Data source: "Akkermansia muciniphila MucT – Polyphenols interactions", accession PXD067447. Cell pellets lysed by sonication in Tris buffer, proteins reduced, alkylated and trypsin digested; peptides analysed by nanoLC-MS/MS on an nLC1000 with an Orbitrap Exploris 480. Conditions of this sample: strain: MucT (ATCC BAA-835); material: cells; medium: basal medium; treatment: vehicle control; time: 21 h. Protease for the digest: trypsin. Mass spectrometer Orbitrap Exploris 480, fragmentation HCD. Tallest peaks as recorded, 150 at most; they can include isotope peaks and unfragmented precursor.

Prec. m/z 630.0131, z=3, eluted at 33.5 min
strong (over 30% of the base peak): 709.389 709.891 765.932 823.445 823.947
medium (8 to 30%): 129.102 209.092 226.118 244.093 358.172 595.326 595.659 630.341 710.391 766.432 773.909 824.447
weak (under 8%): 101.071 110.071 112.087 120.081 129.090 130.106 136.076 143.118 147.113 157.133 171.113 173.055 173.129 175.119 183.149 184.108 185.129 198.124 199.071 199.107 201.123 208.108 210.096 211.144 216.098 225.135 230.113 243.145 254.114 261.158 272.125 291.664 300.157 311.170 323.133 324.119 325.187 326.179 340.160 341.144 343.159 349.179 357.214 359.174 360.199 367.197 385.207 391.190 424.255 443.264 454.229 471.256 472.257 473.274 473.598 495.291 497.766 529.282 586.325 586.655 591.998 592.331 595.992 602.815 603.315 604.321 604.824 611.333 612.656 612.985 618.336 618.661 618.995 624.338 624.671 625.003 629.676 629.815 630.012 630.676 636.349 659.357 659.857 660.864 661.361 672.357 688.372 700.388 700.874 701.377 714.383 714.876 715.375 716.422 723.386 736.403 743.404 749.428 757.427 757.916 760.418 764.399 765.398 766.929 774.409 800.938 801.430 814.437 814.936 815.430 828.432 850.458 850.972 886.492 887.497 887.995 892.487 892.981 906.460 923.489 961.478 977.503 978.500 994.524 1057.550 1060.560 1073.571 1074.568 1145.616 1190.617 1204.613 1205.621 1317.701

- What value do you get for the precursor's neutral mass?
  1887.017 Da. Working: subtract the proton mass 1.00728 from the m/z, then multiply by 3.

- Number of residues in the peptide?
  A total of 16 residues.

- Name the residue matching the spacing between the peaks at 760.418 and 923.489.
  The spacing of 163.071 matches tyrosine (Y), whose residue mass is 163.063.

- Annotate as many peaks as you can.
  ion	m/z
y1	175.12
y6	760.42
y7	923.49
y8	994.52
y8^2	497.77
y10^2	604.32
y11^2	660.86
y12^2	709.39
y13^2	765.93
y14^2	823.45
y15^2	887.50
y15^3	592.00
b2	243.15
b3	358.17
b4	471.26
y5-17	672.36
y6-17	743.40
y7-17	906.46
y8-17	977.50
y10-17	1190.62
y12-17^2	700.87
y14-18^2	814.44
y14-17^2	814.94
b2-18	225.14
b2-17	226.12
b3-18	340.16
b3-17	341.14
b4-17	454.23
a4	443.26
precursor-17^3	624.34
precursor^3	630.01
int. VA-28	143.12
int. VA	171.11
int. IP-28	183.15
int. IP	211.14
int. PLN	325.19
int. KDI	357.21
int. MLN	359.17
int. PLNV	424.26
int. PLNVA	495.29
imm(R-17)	112.09
imm(Y)	136.08
b4 iso1	472.26
y15^3 iso1	592.33
y10^2 iso1	604.82
precursor-17^3 iso1	624.67
precursor-17^3 iso2	625.00
y11^2 iso1	661.36
y12-17^2 iso1	701.38
y12^2 iso1	709.89
y12^2 iso2	710.39
y13^2 iso1	766.43
y13^2 iso2	766.93
y14-17^2 iso1	815.43
y14^2 iso1	823.95
y14^2 iso2	824.45
y15^2 iso1	888.00
y8-17 iso1	978.50

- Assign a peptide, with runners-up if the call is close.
  NKDIPLNVAYAMLNRR 0.99